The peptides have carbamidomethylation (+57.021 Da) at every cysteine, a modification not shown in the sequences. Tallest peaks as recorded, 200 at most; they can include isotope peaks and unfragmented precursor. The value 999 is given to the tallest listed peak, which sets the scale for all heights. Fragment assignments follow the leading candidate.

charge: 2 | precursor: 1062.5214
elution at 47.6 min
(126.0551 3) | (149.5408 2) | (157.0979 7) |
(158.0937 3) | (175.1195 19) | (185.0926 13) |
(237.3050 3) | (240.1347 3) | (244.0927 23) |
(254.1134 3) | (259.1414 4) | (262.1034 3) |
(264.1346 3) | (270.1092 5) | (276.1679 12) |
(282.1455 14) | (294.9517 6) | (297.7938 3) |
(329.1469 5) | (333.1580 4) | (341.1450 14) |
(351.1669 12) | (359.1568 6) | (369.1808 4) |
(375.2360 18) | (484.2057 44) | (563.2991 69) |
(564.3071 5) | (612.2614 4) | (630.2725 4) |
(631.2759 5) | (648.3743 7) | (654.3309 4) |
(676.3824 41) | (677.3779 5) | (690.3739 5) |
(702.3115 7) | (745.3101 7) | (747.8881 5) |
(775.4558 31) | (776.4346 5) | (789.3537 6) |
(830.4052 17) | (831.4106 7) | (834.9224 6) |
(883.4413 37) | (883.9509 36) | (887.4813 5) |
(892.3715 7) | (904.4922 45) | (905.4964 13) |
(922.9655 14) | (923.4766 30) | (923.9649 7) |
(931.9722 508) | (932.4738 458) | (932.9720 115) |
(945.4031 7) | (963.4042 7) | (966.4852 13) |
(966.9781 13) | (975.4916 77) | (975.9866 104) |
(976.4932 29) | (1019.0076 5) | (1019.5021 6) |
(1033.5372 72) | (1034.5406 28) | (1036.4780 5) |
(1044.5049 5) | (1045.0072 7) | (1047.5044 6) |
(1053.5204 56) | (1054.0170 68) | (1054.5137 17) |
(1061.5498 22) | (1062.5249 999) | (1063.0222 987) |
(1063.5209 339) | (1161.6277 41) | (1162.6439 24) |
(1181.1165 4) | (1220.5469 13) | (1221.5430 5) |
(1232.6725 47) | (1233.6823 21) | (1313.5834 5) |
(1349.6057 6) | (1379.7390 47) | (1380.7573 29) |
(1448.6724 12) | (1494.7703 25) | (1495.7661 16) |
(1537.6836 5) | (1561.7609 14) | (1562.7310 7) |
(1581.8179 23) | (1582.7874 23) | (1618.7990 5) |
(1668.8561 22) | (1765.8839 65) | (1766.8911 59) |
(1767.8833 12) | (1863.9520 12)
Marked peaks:
175.1195,y1 +R
276.1679,y2 +T
375.2360,y3 +V
563.2991,y5 +GM
676.3824,y6 +I
775.4558,y7 +V
904.4922,y8 +E
1033.5372,y9 +E
1161.6277,y10 +K
1232.6725,y11 +A
1379.7390,y12 +F
690.3739,y12++
1494.7703,y13 +D
747.8881,y13++
1581.8179,y14 +S
834.9224,y15++ +S
1765.8839,y16 +P
883.4413,y16++
931.9722,y17++ +P
975.4916,y18++ +S
1019.0076,y19++ +S
262.1034,b3 +SSS
359.1568,b4 +P
630.2725,b7 +PSS
745.3101,b8 +D
892.3715,b9 +F
963.4042,b10 +A
1220.5469,b12 +KE
1349.6057,b13 +E
1448.6724,b14 +V
1561.7609,b15 +I
158.0937,y1-NH3
259.1414,y2-NH3
922.9655,y17-H2O++
966.4852,y18-H2O++
244.0927,b3-H2O
341.1450,b4-H2O
612.2614,b7-H2O
945.4031,b10-H2O
1053.5204,prec-H2O++
1062.5249,prec++
157.0979,int(SP-CO)
185.0926,int(SP)
264.1346,int(SPP-H2O)
282.1455,int(SPP)
369.1808,int(SSPP)
484.2057,int(PPSSD)
631.2759,int(PPSSDF)
564.3071,y5 isotope
883.9509,y16++ isotope
905.4964,y8 isotope
932.4738,y17++ isotope
932.9720,y17++ 2nd isotope
975.9866,y18++ isotope
976.4932,y18++ 2nd isotope
1019.5021,y19++ isotope
1034.5406,y9 isotope
1054.0170,prec-H2O++ isotope
1054.5137,prec-H2O++ 2nd isotope
1063.0222,prec++ isotope
1063.5209,prec++ 2nd isotope
1221.5430,b12 isotope
1233.6823,y11 isotope
1495.7661,y13 isotope
1766.8911,y16 isotope
1767.8833,y16 2nd isotope
Ranking:
- SSSPPSSDFAKEEVIGMVTR, very high
Mods: none | Formula: C90H146N24O33S | Calculated mass: 2123.0205 Da | Precursor mass error: +3.7 ppm | Bond coverage: 18 of 19 | Protein match: Nuclear receptor subfamily 1 group D member 2 (NR1D2, Q14995) | Location: 240-259 | Taxon: Homo sapiens

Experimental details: The sample analysed here came from Homo sapiens. Enzyme: trypsin. The fragments were produced by HCD.